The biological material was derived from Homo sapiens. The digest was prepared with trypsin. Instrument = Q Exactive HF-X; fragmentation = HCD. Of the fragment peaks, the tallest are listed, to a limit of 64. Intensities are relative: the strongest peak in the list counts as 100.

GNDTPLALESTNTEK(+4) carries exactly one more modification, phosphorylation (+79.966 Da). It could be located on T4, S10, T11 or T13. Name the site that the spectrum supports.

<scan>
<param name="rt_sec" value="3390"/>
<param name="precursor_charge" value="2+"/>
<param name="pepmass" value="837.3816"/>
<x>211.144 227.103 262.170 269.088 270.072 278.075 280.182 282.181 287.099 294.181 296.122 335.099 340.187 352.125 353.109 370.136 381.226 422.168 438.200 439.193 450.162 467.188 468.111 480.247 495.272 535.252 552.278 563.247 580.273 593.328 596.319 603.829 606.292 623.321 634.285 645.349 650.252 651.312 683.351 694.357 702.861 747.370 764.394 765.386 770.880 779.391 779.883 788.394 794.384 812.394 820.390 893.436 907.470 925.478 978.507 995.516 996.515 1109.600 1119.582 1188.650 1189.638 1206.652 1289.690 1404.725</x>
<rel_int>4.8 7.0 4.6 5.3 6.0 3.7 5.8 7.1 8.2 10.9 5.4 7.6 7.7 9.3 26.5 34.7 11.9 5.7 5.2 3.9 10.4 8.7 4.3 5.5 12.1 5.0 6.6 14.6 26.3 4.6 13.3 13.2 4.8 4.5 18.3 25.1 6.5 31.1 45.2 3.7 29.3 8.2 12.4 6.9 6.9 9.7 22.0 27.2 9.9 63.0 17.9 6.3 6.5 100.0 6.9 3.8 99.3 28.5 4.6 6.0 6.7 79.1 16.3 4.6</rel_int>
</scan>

The site is T4, and the peptide is written GNDT(ph)PLALESTNTEK(+4). It is T4, and not S10, that fits y8 at 925.478, y9 at 996.515 and y11 at 1206.652. T4 fits y8 at 925.478, y9 at 996.515 and y11 at 1206.652; the alternative, T11, fails to. T4, not T13, is consistent with y8 at 925.478, y9 at 996.515 and y11 at 1206.652.

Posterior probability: 99%
Peak annotations: 211.144 = internal-PL, 262.170 = y2-H2O, 269.088 = b3-H2O, 270.072 = b3-NH3, 280.182 = y2, 282.181 = internal-PLA, 287.099 = b3, 370.136 = b4-H3PO4, 381.226 = y3, 467.188 = b5-H3PO4, 468.111 = b4, 495.272 = y4, 580.273 = b6-H3PO4, 596.319 = y5, 603.829 = y11^2, 645.349 = y12-H3PO4^2, 651.312 = b7-H3PO4, 683.351 = y6, 702.861 = y13-H3PO4^2, 764.394 = b8-H3PO4, 788.394 = precursor-H3PO4^2, 794.384 = y7-H2O, 812.394 = y7, 893.436 = b9-H3PO4, 907.470 = y8-H2O, 925.478 = y8, 978.507 = y9-H2O, 996.515 = y9, 1109.600 = y10, 1188.650 = y11-H2O, 1206.652 = y11, 1289.690 = y12-H3PO4, 1404.725 = y13-H3PO4